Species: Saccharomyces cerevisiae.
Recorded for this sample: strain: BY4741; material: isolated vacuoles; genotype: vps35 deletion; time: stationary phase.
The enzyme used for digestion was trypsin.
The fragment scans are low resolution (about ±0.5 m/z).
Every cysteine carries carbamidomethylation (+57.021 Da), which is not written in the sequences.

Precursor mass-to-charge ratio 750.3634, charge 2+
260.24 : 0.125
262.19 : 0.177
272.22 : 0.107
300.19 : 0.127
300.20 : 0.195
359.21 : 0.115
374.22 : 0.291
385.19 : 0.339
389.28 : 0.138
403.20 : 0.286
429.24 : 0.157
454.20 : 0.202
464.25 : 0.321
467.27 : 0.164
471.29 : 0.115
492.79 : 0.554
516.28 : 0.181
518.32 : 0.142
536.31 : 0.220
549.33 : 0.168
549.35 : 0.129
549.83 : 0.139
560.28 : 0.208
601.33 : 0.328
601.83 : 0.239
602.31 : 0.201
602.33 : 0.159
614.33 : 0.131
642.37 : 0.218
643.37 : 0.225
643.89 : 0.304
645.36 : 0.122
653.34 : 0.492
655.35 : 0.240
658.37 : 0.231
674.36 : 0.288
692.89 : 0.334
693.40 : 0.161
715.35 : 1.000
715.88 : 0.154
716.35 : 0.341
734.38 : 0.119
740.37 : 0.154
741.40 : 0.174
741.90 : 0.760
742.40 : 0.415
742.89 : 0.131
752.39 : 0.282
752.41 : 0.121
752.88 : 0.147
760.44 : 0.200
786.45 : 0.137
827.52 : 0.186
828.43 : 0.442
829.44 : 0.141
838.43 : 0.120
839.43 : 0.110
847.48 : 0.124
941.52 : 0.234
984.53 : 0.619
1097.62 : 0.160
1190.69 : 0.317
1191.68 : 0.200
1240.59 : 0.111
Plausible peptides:
1. DTWIHSEIEELK (confidence 90%)
Chemical formula: C67H102N16O23
Monoisotopic mass: 1498.7304 Da
Error: -12.1 ppm
Explained intensity: 31%
Bond coverage: 9 of 11
Protein match: Structural maintenance of chromosomes protein 3 (SMC3, P47037)
Position in protein: 400-411
Protein's organism: Saccharomyces cerevisiae
Peak identities: 260.24 (y2) | 389.28 (y3) | 518.32 (y4) | 760.44 (y6) | 847.48 (y7) | 984.53 (y8) | 492.79 (y8++) | 1097.62 (y9) | 549.33 (y9++) | 642.37 (y10++) | 692.89 (y11++) | 403.20 (b3) | 516.28 (b4) | 653.34 (b5) | 740.37 (b6) | 1240.59 (b10) | 614.33 (y5-NH3) | 385.19 (b3-H2O) | 741.40 (parent-H2O++)